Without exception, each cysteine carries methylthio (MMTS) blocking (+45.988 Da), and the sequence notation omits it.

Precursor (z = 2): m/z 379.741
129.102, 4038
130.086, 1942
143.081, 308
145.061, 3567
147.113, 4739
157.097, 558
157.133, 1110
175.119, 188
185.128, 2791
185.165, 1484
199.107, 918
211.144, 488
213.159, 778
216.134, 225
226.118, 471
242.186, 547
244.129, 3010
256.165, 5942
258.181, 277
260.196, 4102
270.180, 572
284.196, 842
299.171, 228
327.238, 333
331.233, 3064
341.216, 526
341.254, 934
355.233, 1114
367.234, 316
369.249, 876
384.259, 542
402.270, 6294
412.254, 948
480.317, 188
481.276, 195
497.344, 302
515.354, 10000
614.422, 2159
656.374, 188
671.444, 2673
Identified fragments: 147.113 (y1 +K) | 260.196 (y2 +L) | 331.233 (y3 +A) | 402.270 (y4 +A) | 515.354 (y5 +L) | 258.181 (y5^2) | 614.422 (y6 +V) | 671.444 (y7 +G) | 145.061 (b2 +SG) | 244.129 (b3 +V) | 129.102 (y1-H2O) | 130.086 (y1-NH3) | 242.186 (y2-H2O) | 384.259 (y4-H2O) | 226.118 (b3-H2O) | 481.276 (b6-H2O) | 216.134 (a3) | 143.081 (internal-AA) | 157.097 (internal-GV) | 157.133 (internal-LA-CO) | 185.128 (internal-LA) | 185.165 (internal-VL-CO) | 213.159 (internal-VL) | 256.165 (internal-LAA) | 270.180 (internal-GVL) | 284.196 (internal-VLA) | 341.216 (internal-GVLA) | 355.233 (internal-VLAA) | 369.249 (internal-LAAL)
Best candidate: SGVLAALK
Confidence: 99%
Modifications: none
Theoretical neutral mass: 757.4698 Da
Bond coverage: 7 of 7
Observed mass: 757.467 Da

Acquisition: Material from Marchantia polymorpha was analysed. Cleavage enzyme: trypsin. The fragmentation method was HCD, and the measurements were made on Orbitrap Exploris 480.